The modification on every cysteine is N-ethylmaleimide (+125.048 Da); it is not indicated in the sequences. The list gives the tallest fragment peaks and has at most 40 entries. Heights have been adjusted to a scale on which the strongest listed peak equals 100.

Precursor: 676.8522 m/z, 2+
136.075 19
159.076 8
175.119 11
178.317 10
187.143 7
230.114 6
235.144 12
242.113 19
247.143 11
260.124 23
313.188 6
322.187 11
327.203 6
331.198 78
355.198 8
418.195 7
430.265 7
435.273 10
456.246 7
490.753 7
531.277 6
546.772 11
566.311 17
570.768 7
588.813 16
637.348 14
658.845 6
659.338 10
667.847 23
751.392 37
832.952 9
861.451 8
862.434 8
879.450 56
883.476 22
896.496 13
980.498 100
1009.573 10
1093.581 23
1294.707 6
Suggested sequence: TGTLTQNAMLFR (99%)
Modified residues: none | Molecular formula: C58H97N17O18S | Calculated monoisotopic mass: 1351.6918 Da | Mass error: -1.5 ppm | Share of listed intensity explained: 59% | Residues the ladder does not order: T1-G2
Ion assignments: 159.076 (b2) | 175.119 (y1) | 230.114 (int TQ) | 242.113 (b3-H2O) | 260.124 (b3) | 322.187 (y2) | 355.198 (b4-H2O) | 435.273 (y3) | 456.246 (b5-H2O) | 490.753 (y8 2+) | 566.311 (y4) | 588.813 (y10-H2O 2+) | 637.348 (y5) | 667.847 (parent-H2O 2+) | 751.392 (y6) | 879.450 (y7) | 980.498 (y8) | 1093.581 (y9)

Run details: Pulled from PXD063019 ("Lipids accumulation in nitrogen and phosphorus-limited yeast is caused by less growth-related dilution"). Species listed for the study: Yarrowia lipolytica and Rhodotorula toruloides. Recorded for this sample: strain: IFO0880; material: cells; method: label-free data-dependent acquisition, Orbitrap Fusion Lumos. Digestion of the proteins employed trypsin. Precursors were fragmented using HCD.